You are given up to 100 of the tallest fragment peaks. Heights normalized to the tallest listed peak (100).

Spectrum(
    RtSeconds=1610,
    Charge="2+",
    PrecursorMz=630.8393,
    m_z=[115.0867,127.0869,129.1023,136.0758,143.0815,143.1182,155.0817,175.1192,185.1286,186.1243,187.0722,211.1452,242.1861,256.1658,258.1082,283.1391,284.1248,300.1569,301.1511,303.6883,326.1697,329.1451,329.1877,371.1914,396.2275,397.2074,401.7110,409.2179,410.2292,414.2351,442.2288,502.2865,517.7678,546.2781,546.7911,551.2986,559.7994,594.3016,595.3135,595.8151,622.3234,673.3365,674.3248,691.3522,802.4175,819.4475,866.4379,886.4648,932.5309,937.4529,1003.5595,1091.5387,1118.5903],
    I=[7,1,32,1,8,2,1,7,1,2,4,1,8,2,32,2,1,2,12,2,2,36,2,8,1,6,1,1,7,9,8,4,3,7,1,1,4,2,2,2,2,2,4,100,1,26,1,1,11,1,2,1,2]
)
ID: AADALKPANSFR (prob. 0.99)
Modifications: none
Molecular formula: C55H89N17O17
Mass error: +1.4 ppm
Explained intensity: 81%
Backbone bonds with an ion: 9 of 11
Order not shown by the fragments: A8-N9, S10-F11
Explained peaks: y1 (175.1192), y3 (409.2179), y5 (594.3016), y6 (691.3522), y7 (819.4475), y7++ (410.2292), y8 (932.5309), y9 (1003.5595), y9++ (502.2865), y10 (1118.5903), y10++ (559.7994), y11++ (595.3135), b2 (143.0815), b3 (258.1082), b4 (329.1451), b5 (442.2288), y6-H2O (673.3365), y6-NH3 (674.3248), y7-NH3 (802.4175), y7-NH3++ (401.7110), a2 (115.0867), a4 (301.1511), a5 (414.2351), parent-NH3++ (622.3234), internal AL (185.1286), internal AD (187.0722), internal LK (242.1861), internal PAN (283.1391), internal DAL (300.1569), internal ADAL (371.1914), y11++ isotope (595.8151)

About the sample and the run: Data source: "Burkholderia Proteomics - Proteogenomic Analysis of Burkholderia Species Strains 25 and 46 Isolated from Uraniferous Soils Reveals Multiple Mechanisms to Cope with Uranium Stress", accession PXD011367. Sample origin: Burkholderia sp. H5.7(2011). Cell pellets lysed in SDS buffer with freeze-thaw and bead beating; SDS-PAGE lanes cut into four sections, in-gel trypsin digestion; nanoLC C18 60 min gradient, Q Exactive HF data-dependent MS/MS; three technical replicates. Sample details: strain: SRS-46; genome: SAMN08567954; material: cells; treatment: uranyl nitrate; dose: 1000 µM uranium; time: 1 day; medium: 4 M medium with 0.04% yeast extract. The proteins were cleaved with trypsin.